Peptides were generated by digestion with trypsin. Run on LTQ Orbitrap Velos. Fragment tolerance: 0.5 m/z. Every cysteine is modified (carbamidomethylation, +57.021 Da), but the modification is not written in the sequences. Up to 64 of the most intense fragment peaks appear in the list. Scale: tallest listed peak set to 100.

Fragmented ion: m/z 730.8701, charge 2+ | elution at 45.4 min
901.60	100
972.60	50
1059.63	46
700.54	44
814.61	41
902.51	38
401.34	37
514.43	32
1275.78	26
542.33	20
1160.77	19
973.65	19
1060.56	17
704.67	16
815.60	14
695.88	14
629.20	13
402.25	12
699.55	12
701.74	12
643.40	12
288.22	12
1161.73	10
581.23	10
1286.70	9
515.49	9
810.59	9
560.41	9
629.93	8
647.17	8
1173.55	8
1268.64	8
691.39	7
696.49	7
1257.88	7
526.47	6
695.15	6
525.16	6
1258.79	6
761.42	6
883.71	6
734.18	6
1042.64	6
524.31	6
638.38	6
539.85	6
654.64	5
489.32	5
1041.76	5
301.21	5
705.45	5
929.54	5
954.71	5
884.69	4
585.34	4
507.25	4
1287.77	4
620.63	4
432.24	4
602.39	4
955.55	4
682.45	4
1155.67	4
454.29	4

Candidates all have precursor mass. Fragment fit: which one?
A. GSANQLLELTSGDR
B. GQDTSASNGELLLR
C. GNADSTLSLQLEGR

Option B: GQDTSASNGELLLR. Per candidate, the matched b and y ions number 1 for A, 21 for B and 3 for C.

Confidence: 99%
Assigned peaks: 288.22: y2+, 301.21: b3+, 401.34: y3+, 402.25: b4+, 489.32: b5+, 514.43: y4+, 515.49: y4+ isotope, 542.33: b6-H2O+, 560.41: b6+, 581.23: y11++, 638.38: y12++, 643.40: y5+, 682.45: y6-H2O+, 700.54: y6+, 761.42: b8+, 814.61: y7+, 815.60: y7+ isotope, 883.71: y8-H2O+, 901.60: y8+, 902.51: y8+ isotope, 929.54: b10-H2O+, 954.71: y9-H2O+, 972.60: y9+, 973.65: y9+ isotope, 1041.76: y10-H2O+, 1059.63: y10+, 1060.56: b11+, 1155.67: b12-H2O+, 1160.77: y11+, 1161.73: y11+ isotope, 1173.55: b12+, 1268.64: b13-H2O+, 1275.78: y12+, 1286.70: b13+, 1287.77: b13+ isotope